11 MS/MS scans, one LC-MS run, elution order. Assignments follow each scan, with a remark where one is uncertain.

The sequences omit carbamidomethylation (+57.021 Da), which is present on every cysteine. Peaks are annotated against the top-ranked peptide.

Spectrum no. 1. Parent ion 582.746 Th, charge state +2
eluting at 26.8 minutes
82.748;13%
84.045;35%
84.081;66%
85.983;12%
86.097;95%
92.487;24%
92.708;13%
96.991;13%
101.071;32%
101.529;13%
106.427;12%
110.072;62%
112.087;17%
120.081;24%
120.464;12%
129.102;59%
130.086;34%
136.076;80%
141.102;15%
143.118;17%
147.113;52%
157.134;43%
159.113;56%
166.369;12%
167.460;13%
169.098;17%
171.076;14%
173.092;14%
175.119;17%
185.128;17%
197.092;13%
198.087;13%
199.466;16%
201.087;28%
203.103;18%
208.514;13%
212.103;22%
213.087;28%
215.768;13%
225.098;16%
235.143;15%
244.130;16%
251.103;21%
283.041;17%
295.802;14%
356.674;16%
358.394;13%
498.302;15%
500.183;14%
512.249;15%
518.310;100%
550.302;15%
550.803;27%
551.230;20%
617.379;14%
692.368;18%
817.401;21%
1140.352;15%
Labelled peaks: none made
Best hit: no peptide assigned

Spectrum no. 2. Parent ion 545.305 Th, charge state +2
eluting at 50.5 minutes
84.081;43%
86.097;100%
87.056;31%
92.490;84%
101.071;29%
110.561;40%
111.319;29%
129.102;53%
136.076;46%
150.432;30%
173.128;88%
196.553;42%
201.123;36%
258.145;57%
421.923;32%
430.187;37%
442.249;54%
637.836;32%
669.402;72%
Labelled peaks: none made
Best hit: not identified

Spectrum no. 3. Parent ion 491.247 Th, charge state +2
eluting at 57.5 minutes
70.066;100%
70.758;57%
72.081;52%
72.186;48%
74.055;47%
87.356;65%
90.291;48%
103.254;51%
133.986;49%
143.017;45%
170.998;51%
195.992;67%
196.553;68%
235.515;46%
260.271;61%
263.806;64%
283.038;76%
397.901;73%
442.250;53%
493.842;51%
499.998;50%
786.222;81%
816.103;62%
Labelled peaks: none made
Best hit: no confident match

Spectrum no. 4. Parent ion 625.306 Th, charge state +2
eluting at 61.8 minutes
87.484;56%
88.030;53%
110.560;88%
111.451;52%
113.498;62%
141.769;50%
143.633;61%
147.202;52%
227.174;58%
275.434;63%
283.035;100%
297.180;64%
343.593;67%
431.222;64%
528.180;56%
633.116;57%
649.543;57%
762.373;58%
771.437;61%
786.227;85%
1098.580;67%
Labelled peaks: b4 431.222, y7 762.373
Best hit: HVHGGDTEGKGR
Estimated probability: 60%

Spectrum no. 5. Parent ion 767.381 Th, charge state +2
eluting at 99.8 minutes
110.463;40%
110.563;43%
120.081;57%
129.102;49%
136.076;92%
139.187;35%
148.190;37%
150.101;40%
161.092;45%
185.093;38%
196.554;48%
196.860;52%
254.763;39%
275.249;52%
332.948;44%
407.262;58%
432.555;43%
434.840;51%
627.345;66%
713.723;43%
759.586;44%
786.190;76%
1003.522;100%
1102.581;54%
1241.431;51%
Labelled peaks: imm. F 120.081, y1-H2O 129.102, imm. Y 136.076, a2 161.092, y3 407.262, y5 627.345, y8 1003.522, y9 1102.581
Best hit: TSQDVTFQGYFIK
Estimated probability: 90%
Molecular formula: C71H104N16O22 | Intensity explained: 40% | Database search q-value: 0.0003 | Protein: Uncharacterized protein (LOC115574502, A0A671X476) | Position in protein: 386-398

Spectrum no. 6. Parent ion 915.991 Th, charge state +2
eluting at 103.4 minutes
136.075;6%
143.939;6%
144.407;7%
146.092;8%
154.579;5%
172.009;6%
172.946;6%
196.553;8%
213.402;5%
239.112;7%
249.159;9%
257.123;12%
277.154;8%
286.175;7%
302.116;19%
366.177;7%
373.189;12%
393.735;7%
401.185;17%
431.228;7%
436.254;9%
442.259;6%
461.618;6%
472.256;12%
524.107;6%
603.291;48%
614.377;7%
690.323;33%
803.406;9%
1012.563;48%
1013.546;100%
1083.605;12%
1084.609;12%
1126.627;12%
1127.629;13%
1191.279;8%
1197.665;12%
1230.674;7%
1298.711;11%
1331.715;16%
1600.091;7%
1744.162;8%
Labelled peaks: imm. Y 136.075, a2 249.159, int. QQ 257.123, b2 277.154, int. TAL 286.175, y5 603.291, y6 690.323, y7 803.406, y9 1013.546, y10 1126.627, y10 isotope 1127.629, y11 1197.665, y12 1298.711
Best hit: YLQQTALPLLSPAQCK
Estimated probability: 99%
Molecular formula: C82H135N21O24S | Intensity explained: 49% | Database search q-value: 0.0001

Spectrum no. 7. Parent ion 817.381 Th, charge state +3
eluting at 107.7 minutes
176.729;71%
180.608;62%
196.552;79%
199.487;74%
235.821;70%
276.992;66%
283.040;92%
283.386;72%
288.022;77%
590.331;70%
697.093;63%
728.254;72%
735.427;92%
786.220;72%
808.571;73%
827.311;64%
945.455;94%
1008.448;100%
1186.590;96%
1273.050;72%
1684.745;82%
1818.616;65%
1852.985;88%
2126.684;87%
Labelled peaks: none made
Best hit: unknown

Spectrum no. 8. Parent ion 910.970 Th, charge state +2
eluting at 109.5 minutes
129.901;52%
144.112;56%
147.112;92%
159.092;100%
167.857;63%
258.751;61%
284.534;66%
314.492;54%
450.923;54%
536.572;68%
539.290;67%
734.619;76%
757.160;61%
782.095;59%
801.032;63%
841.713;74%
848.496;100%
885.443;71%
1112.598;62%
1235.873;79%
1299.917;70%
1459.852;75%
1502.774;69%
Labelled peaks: none made
Best hit: none found

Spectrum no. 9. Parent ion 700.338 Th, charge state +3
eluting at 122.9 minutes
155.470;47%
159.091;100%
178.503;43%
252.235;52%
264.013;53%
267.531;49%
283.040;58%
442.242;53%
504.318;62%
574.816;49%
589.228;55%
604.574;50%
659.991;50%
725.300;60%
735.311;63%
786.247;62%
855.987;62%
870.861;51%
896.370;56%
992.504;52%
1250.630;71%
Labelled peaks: none made
Best hit: unidentified

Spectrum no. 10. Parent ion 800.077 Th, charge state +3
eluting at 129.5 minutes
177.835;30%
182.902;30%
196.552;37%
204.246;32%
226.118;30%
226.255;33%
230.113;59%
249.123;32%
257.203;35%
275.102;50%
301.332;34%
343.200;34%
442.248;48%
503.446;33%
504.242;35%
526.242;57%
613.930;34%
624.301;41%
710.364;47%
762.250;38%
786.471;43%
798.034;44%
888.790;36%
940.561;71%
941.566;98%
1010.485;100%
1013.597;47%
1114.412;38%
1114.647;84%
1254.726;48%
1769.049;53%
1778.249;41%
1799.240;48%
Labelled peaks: none made
Best hit: no peptide assigned

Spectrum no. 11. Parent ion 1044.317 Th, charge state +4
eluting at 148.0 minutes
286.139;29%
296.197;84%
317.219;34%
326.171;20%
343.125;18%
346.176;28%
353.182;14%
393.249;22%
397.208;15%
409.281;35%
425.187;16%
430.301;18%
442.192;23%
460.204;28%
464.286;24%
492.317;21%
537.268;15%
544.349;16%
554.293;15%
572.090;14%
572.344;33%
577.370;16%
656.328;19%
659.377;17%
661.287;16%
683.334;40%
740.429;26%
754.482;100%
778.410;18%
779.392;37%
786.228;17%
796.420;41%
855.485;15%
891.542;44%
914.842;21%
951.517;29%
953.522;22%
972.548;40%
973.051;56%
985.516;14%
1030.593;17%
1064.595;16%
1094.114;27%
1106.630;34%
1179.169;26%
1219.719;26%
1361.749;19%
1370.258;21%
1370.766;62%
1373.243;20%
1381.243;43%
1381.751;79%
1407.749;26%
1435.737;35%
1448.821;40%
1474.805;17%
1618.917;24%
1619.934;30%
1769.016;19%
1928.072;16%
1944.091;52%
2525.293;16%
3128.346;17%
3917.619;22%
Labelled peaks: none made
Best hit: no reliable match

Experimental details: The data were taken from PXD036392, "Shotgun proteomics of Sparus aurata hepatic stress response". The biological material was derived from Sparus aurata. Liver proteins extracted in urea/thiourea/CHAPS, cleaned up, SP3 digestion with Trypsin/LysC; 500 ng peptides on nanoLC (50 cm C18 EASY-Spray) coupled to Q Exactive, positive-mode DDA top-10 HCD, label-free. Conditions of this sample: material: liver; trial: net handling; time: 45 days. Protease for the digest: trypsin. Instrument of acquisition: Q Exactive.